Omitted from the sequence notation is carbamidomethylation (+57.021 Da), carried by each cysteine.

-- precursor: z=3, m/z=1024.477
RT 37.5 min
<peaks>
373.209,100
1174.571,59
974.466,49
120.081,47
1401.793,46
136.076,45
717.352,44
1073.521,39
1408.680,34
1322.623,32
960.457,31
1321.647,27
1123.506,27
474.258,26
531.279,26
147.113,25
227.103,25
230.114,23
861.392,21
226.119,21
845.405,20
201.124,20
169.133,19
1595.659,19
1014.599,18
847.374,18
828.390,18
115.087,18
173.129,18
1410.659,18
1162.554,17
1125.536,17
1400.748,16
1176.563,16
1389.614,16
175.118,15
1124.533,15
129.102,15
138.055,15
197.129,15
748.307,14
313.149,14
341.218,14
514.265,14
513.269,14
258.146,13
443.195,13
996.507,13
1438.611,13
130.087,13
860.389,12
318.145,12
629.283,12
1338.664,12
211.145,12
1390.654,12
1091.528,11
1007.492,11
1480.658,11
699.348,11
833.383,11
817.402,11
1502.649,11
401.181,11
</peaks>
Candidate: VPMN[+0.9840]GFAELYGSNGPQSFTVEQWGTPEK [fairly high]
PTMs: deamidation on N4
Molecular formula: C138H199N33O45S
Calculated monoisotopic mass: 3070.4019 Da
Matched intensity: 64%
Backbone bonds with an ion: 17 of 27
Protein: E3 ubiquitin-protein ligase NEDD4 (NEDD4, P46934)
Protein positions: 1252-1279
Observed mass: 3070.409 Da
Peak labels: 120.081 = immonium F | 129.102 = y1-H2O | 130.087 = y1-NH3 | 136.076 = immonium Y | 147.113 = y1 | 169.133 = a2 | 173.129 = internal-TV-CO | 197.129 = b2 | 201.124 = internal-TV | 226.119 = internal-PQ | 227.103 = internal-PE | 258.146 = y2-H2O | 313.149 = internal-PQS | 373.209 = y3 | 443.195 = b4 | 474.258 = y4 | 513.269 = y5-H2O | 531.279 = y5 | 629.283 = b6-H2O | 699.348 = y6-H2O | 717.352 = y6 | 817.402 = y14(2+) | 828.390 = y7-NH3 | 845.405 = y7 | 847.374 = b8 | 960.457 = b9 | 974.466 = y8 | 1073.521 = y9 | 1123.506 = b10 | 1174.571 = y10 | 1321.647 = y11 | 1390.654 = y12-H2O | 1408.680 = y12 | 1438.611 = b14

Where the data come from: Sample species: Homo sapiens. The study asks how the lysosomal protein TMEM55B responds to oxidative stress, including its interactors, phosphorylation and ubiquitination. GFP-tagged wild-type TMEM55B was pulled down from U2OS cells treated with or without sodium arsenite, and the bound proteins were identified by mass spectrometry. The sample: strain: U2OS; material: cells; genotype: TMEM55B wild type-GFP expression (adenovirus); extract: GFP pull-down, gel band, chymotrypsin digest. How were the spectra acquired? On Orbitrap Fusion Lumos, using HCD.